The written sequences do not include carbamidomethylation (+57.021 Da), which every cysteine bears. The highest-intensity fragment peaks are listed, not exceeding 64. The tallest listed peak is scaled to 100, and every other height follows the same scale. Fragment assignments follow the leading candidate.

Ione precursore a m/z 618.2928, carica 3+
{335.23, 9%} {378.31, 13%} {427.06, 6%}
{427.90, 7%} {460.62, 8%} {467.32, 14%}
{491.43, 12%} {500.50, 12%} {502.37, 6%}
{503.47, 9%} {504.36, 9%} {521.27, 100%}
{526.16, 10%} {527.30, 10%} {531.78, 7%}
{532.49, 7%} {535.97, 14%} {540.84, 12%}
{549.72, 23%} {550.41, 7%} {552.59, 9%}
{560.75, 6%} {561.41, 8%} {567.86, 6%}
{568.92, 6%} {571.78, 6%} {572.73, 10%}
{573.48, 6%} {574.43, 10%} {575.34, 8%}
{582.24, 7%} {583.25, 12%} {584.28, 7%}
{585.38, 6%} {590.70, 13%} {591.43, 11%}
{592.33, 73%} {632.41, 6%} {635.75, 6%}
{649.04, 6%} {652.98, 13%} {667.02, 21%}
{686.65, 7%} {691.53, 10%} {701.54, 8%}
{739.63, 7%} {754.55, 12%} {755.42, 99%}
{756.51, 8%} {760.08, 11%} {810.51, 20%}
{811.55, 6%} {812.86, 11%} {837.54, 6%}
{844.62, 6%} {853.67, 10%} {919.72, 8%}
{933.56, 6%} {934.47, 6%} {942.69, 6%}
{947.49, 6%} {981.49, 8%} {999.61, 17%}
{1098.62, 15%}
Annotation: 335.23 -> y2 +CR | 521.27 -> y3 +W | 592.33 -> y4 +A | 755.42 -> y5 +Y | 427.90 -> y6^2+ +V | 754.55 -> b7 | 999.61 -> b10 +TSG | 500.50 -> b10^2+ | 1098.62 -> b11 +V | 667.02 -> b13^2+ +YA | 760.08 -> b14^2+ +W | 540.84 -> b11-H2O^2+ | 756.51 -> y5 M+1
Candidate: SDTHTLVTSGVYAWCR
How sure: 0.99
Mods: only the fixed ones
Precursor mass error: -0.4 ppm
Intensity explained: 47%
Bond coverage: 6 of 15

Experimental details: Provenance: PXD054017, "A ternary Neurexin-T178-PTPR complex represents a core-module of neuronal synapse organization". Species listed for the study: Mus musculus and Rattus norvegicus. Sample conditions: material: brain membrane fraction; treatment: affinity purification with anti-NRX1A; method: Orbitrap Elite, CID top10. Proteolysis: trypsin. Fragment tolerance: 0.5 m/z.